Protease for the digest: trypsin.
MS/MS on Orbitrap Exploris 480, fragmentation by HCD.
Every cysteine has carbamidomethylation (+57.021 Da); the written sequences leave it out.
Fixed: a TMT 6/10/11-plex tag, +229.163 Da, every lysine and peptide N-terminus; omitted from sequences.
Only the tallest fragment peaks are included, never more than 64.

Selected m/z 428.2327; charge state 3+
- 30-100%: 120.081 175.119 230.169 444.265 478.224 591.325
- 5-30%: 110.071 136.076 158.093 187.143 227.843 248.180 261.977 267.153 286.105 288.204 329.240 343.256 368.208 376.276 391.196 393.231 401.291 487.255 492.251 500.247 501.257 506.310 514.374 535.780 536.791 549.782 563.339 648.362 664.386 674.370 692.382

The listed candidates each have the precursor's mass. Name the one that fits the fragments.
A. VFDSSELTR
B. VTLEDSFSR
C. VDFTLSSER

Candidate C.

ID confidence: confident, 99%
Peak identities:
120.08: imm(F)
158.09: y1-NH3
175.12: y1
230.17: tag ion
329.24: b1
391.20: y3
444.27: b2
478.22: y4
563.34: a3
591.33: b3
664.39: a4
674.37: b4-H2O
692.38: b4